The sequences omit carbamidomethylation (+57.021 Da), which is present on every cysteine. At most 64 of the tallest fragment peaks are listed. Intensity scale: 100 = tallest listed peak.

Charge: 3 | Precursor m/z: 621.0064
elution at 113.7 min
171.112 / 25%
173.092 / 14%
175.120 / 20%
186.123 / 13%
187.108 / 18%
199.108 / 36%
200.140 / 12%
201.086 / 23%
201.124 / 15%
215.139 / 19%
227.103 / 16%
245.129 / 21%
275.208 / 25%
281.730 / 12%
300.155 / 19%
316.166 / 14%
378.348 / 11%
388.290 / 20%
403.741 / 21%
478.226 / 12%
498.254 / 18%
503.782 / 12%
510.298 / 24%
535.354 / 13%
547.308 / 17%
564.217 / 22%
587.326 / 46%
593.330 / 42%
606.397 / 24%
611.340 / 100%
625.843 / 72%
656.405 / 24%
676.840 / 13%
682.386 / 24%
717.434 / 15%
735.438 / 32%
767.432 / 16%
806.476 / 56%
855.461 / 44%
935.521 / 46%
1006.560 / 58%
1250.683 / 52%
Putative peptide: TPEGLLPFAEAEAFLKK (confidence 99%)
Modified residues: none
Formula: C88H137N19O25
Theoretical neutral mass: 1860.0033 Da
Error: -3.2 ppm
Matched intensity: 80%
From protein: MAP7 domain-containing protein 1 isoform X2 (Map7d1, A0A9J7FCK6)
Location: 813-829
Measured neutral mass: 1859.997 Da
Matched peaks:
m/z 275.208: y2
m/z 388.290: y3
m/z 535.354: y4
m/z 606.397: y5
m/z 735.438: y6
m/z 806.476: y7
m/z 403.741: y7^2
m/z 935.521: y8
m/z 1006.560: y9
m/z 503.782: y9^2
m/z 1250.683: y11
m/z 625.843: y11^2
m/z 682.386: y12^2
m/z 767.432: y14^2
m/z 587.326: y16^3
m/z 199.108: b2
m/z 498.254: b5
m/z 611.340: b6
m/z 855.461: b8
m/z 717.434: y6-H2O
m/z 593.330: b6-H2O
m/z 171.112: a2
m/z 300.155: a3
m/z 173.092: internal AE-CO
m/z 201.086: internal AE
m/z 227.103: internal PE
m/z 245.129: internal PF
m/z 316.166: internal PFA

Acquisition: Source species: Cricetulus griseus. The sample: strain: CHO-K1 (monoclonal antibody producing); material: cells; medium: SFM-II; treatment: 37 °C (no shift). Digest: trypsin. Mass spectrometer Orbitrap Eclipse, fragmentation HCD.